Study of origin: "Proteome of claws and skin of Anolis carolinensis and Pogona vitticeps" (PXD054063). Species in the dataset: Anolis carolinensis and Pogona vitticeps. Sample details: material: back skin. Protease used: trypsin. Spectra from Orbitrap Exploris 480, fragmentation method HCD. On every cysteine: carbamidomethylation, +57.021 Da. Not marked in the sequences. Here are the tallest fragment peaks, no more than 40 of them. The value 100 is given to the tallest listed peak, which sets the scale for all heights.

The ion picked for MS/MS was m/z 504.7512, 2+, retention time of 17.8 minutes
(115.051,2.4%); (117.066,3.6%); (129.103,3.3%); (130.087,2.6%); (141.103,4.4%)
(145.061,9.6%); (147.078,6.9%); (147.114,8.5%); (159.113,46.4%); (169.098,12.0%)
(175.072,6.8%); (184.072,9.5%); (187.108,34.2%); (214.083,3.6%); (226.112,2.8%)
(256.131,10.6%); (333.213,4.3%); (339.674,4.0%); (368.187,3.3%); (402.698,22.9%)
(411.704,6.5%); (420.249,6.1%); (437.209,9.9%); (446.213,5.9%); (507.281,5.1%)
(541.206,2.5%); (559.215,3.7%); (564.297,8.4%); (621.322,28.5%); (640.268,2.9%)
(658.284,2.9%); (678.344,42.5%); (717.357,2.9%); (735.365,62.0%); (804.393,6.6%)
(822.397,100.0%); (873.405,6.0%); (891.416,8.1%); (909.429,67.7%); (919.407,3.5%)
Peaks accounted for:
y10: 822.40
y11: 909.43
y9: 735.37
a2: 159.11
y8: 678.34
b2: 187.11
y7: 621.32
y10-H2O 2+: 402.70
b2-H2O: 169.10
b3-H2O: 256.13
int SG: 145.06
y1: 147.11
y6: 564.30
y11-H2O: 891.42
int SS-CO: 147.08
int SS: 175.07
y10-H2O: 804.39
y10 2+: 411.70
y4: 420.25
y11-H2O 2+: 446.21
y5: 507.28
y3: 333.21
y8 2+: 339.67
int SG-CO: 117.07
y9 2+: 368.19
y1-H2O: 129.10
b9-H2O: 658.28
y9-H2O: 717.36
y1-NH3: 130.09
int GG: 115.05
Putative peptide: VSSGGGGSSSVK
Estimated confidence: 99%
Modifications: none
Formula: C39H69N13O18
Error: -0.5 ppm
Bonds covered: 10 of 11
Source protein: Keratin, type II cytoskeletal 6A-like (LOC110090296, A0A6J0VBD4)
Species: Pogona vitticeps
Measured neutral mass: 1007.488 Da